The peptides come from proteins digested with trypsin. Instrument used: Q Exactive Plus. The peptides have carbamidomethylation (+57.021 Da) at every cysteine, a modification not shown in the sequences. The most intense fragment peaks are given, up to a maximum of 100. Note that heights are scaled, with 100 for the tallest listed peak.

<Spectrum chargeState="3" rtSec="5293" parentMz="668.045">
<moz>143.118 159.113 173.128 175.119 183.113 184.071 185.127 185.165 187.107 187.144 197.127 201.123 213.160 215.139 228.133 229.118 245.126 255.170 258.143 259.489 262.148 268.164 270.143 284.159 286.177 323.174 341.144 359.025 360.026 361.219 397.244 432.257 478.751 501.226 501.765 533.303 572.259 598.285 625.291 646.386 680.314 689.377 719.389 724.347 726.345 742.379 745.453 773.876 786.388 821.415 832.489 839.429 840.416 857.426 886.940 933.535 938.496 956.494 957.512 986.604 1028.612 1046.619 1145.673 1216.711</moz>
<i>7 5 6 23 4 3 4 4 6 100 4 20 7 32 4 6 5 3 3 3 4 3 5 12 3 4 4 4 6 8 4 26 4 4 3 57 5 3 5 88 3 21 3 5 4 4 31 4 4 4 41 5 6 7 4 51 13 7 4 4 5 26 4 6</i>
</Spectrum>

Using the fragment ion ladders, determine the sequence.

With a charge of 3+, the precursor at m/z 668.045 amounts to 2001.113 Da as a neutral molecule.

y ladder (C-terminus first), start = water + proton (19.018):
y1 175.119: +156.101 = R
y2 262.148: +87.029 = S
y3 361.219: +99.071 = V
y4 432.257: +71.038 = A
y5 533.303: +101.046 = T
y6 646.386: +113.083 = L/I
y7 745.453: +99.067 = V
y8 832.489: +87.036 = S
y9 933.535: +101.046 = T
y10 1046.619: +113.084 = L/I
y11 1145.673: +99.054 = V
y12 1216.711: +71.038 = A
From the last y ion to the intact peptide (MH+): 785.41 = a gap, not read here

b series, reading in from the N-terminus, initial value a proton (1.007):
b2 215.139: +214.132 = a gap consistent with L/I + T
b? 786.388: +571.249 = a gap, not read here
b? 857.426: +71.038 = A
b? 956.494: +99.068 = V

What the steps support is [214.132][571.249]AVLTSVLTAVSR; they leave the rest open. Mass does not tell L from I, so L stands for either.

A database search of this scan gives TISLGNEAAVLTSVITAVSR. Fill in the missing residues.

214.132 Da is TI, whose residues add up to 214.132.
571.249 Da is SLGNEA, whose residues add up to 571.260.
Total: 2001.111 Da calculated, 2001.113 Da from the precursor.

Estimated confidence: confident, 99%
Annotated peaks: y1 175.119, y2 262.148, y3 361.219, y4 432.257, y5 533.303, y6 646.386, y7 745.453, y8 832.489, y9 933.535, y10 1046.619, y11 1145.673, y12 1216.711, b2 215.139, b8 786.388, b9 857.426, b10 956.494, y2-NH3 245.126, y10-H2O 1028.612, b2-H2O 197.127, b3-H2O 284.159, b4-H2O 397.244, b9-H2O 839.429, b9-NH3 840.416, b10-H2O 938.496, a2 187.144, internal SV-CO 159.113, internal IS-CO 173.128, internal IS-H2O 183.113, internal VL-CO 185.165, internal SV 187.107, internal IS 201.123, internal VL 213.160, internal SLG 258.143, internal ITA-H2O 268.164, internal ITA 286.177